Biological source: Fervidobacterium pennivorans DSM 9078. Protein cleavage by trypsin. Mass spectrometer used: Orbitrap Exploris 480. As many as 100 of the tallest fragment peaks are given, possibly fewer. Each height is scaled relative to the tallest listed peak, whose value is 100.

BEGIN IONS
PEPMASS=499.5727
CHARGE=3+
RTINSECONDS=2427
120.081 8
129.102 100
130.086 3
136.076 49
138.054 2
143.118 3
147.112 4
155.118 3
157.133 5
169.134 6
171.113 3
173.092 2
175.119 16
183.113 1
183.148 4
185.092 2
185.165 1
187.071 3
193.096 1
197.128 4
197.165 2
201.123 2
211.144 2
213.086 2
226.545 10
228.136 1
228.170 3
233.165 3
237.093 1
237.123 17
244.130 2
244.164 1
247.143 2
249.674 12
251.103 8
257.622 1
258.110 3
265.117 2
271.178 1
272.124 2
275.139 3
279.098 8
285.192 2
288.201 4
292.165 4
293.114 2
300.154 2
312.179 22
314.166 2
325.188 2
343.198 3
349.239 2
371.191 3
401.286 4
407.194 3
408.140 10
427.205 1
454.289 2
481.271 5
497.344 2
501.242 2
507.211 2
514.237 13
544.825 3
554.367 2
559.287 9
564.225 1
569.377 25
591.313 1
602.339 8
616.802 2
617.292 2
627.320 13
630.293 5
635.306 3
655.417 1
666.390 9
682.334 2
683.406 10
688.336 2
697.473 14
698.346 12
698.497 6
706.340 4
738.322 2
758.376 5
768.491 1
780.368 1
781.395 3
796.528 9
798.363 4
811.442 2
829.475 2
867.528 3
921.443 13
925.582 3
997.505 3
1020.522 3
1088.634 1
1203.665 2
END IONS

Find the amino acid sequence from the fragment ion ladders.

Precursor record: m/z 499.5727 | charge 3+ | neutral mass 1495.696 Da.

Stepping through the y ions from the C-terminus, beginning from water plus a proton (19.018):
y1 175.119: +156.101 = R
y3 501.242: +326.123 = possibly Y + Y
y4 630.293: +129.051 = E
y5 758.376: +128.083 = K
y6 921.443: +163.067 = Y
y7 1020.522: +99.079 = V
Final y -> MH+: 476.18 = residues left unassigned

Putting the steps together: (476.18 Da)VYKE(326.123 Da)R. This is not a full sequence.

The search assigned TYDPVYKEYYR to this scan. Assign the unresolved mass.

- TYDP: calculated 476.191, observed 476.18
- YY: calculated 326.127, observed 326.123
Peptide mass: 1495.698 Da (calculated).

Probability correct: 99%
Ions assigned: y1 at 175.119, y3 at 501.242, y4 at 630.293, y5 at 758.376, y6 at 921.443, y7 at 1020.522, y8^2 at 559.287, y9^2 at 616.802, y10^2 at 698.346, b2 at 265.117, a2 at 237.123, Y immonium at 136.076
Another precursor seems to contribute: YKDYEVKAPLLR [z=3] - y2 at 288.201, b2 at 292.165, y3 at 401.286, b3 at 407.194, y5 at 569.377, y6 at 697.473, b6 at 798.363, y8 at 925.582, y10 at 1203.665